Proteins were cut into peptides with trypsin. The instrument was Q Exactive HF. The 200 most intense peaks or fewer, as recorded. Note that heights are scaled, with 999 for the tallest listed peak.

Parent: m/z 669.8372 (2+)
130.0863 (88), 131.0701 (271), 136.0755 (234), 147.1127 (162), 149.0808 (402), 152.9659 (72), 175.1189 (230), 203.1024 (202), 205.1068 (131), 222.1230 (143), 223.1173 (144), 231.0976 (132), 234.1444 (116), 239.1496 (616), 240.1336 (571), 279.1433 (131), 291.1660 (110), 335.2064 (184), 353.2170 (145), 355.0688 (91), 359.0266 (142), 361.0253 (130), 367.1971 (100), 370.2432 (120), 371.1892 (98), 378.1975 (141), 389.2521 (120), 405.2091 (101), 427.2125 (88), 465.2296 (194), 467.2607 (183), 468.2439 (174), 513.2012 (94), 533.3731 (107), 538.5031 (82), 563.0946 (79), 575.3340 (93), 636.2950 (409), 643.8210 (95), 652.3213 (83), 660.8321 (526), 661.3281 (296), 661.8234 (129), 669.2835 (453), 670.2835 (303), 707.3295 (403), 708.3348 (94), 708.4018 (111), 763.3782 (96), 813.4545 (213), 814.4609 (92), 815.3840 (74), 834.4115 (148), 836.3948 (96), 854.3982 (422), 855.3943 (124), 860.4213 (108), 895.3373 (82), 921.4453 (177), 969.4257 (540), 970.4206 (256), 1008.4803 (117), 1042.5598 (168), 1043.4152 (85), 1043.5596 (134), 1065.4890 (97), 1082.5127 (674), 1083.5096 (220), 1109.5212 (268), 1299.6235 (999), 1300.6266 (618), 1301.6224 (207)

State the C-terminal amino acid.
The residue is lysine (K).

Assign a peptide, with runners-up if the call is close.
QKLDFAGNSSGSK, 99%

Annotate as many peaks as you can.
130.09 y(1)-NH3, 147.11 y(1), 234.14 y(2), 239.15 b(2)-H2O, 240.13 b(2)-NH3, 291.17 y(3), 353.22 b(3)-NH3, 370.24 b(3), 378.20 y(4), 465.23 y(5), 467.26 b(4)-H2O, 468.24 b(4)-NH3, 636.30 y(7), 660.83 precursor-H2O^2+, 661.33 precursor-H2O^2+ isotope, 707.33 y(8), 708.33 y(8) isotope, 836.39 y(9)-H2O, 854.40 y(9), 855.39 y(9) isotope, 969.43 y(10), 970.42 y(10) isotope, 1065.49 y(11)-NH3, 1082.51 y(11), 1083.51 y(11) isotope

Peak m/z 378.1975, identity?
The peak at m/z 378.1975 belongs to y(4), i.e. the last 4 residues (SGSK), charge 1+.

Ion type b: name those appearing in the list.
b3.